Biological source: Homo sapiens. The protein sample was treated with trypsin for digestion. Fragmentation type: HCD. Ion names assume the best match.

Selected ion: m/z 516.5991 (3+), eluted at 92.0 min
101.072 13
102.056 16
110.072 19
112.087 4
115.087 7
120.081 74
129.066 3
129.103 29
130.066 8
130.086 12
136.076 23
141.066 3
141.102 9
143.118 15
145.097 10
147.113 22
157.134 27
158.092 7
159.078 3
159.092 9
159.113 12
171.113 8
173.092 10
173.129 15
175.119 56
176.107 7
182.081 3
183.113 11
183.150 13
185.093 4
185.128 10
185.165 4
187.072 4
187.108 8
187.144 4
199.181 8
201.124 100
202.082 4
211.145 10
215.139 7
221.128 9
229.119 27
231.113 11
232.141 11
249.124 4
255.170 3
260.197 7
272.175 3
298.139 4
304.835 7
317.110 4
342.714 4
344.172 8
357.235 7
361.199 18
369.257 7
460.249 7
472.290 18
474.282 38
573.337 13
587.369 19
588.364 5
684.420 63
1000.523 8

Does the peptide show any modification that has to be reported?
No, nothing to report.

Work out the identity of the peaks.
175.119 [y1], 361.199 [y2], 474.282 [y3], 587.369 [y4], 684.420 [y5], 342.714 [y5^2], 1000.523 [y8], 229.119 [b2], 158.092 [y1-17], 344.172 [y2-17], 201.124 [a2], 141.066 [int(AS-18)], 145.097 [int(TA-28)], 159.078 [int(AS)], 173.092 [int(TA)], 183.150 [int(PL-28)], 202.082 [int(SN)], 211.145 [int(PL)], 221.128 [int(FT-28)], 231.113 [int(FT-18)], 249.124 [int(FT)], 317.110 [int(SND)], 112.087 [imm R-17], 120.081 [imm F], 159.092 [imm W]

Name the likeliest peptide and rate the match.
DLFTASNDPLLWR
How sure: secure, 99%

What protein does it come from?
F-box only protein 7 (FBXO7, Q9Y3I1), residues 361 to 373.

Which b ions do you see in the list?
b2.

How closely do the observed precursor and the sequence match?
The m/z calculates to 516.5999, so the error is -1.6 ppm.

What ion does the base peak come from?
m/z 201.124 is assigned as a2, that is, the first 2 residues (DL), charge 1+, minus CO.